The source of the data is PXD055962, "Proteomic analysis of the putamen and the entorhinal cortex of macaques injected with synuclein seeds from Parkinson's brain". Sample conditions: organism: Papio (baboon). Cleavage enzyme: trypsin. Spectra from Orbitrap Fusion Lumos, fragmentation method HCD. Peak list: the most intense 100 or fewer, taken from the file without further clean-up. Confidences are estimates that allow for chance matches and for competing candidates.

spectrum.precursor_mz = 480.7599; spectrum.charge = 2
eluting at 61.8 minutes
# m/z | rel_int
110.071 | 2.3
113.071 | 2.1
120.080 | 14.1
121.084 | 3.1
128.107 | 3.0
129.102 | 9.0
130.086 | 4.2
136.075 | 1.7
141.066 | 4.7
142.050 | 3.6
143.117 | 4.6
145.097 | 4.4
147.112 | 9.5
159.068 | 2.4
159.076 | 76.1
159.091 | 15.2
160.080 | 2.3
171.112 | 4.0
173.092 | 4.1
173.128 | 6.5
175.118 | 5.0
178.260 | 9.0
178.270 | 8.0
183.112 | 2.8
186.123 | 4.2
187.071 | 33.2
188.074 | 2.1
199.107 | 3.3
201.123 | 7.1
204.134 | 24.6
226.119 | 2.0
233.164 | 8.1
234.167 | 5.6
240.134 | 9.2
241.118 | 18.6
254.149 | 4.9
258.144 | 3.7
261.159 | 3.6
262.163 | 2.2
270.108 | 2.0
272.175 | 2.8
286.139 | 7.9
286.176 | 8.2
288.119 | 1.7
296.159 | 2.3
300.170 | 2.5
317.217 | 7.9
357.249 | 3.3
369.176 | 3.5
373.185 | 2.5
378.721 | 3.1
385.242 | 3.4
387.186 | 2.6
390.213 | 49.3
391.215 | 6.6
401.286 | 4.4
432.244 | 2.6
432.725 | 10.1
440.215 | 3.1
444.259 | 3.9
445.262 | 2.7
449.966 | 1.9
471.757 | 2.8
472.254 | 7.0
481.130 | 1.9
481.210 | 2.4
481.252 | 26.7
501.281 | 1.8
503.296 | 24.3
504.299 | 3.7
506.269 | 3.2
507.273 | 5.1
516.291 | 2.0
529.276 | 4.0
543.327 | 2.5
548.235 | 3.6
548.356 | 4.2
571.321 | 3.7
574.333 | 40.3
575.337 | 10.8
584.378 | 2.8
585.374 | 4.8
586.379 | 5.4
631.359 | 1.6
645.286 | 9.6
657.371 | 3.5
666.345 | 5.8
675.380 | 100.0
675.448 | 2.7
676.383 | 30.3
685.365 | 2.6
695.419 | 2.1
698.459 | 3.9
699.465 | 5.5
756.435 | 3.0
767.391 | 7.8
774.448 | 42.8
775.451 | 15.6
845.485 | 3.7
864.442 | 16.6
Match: N(deam)AVTALWGK [99%]
Precursor mass error: -2.5 ppm; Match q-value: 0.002; Stretches of unproven order: none
Labelled peaks: 675.380: y6 | 159.076: a2 | 390.213: y3 | 774.448: y7 | 574.333: y5 | 187.071: b2 | 676.383: y6 isotope | 204.134: y2 | 503.296: y4 | 775.451: y7 isotope | 159.091: imm. W | 575.337: y5 isotope | 147.112: y1 | 129.102: y1-H2O | 286.176: int TAL | 286.139: b3 | 201.123: int VT | 472.254: int TALW | 391.215: y3 isotope | 173.128: int VT-CO | 143.117: int AV-CO | 145.097: int TA-CO | 130.086: y1-NH3 | 186.123: y2-H2O | 173.092: int TA | 171.112: int AV | 845.485: y8 | 504.299: y4 isotope | 258.144: a3 | 657.371: y6-H2O | 369.176: b4-H2O | 385.242: int VTAL | 440.215: b5-H2O | 378.721: y7-H2O++ | 756.435: y7-H2O | 272.175: int LW-CO | 471.757: precursor-H2O++ | 183.112: int VT-H2O | 387.186: b4 | 300.170: int LW | 373.185: y3-NH3 | 160.080: a2 isotope | 188.074: b2 isotope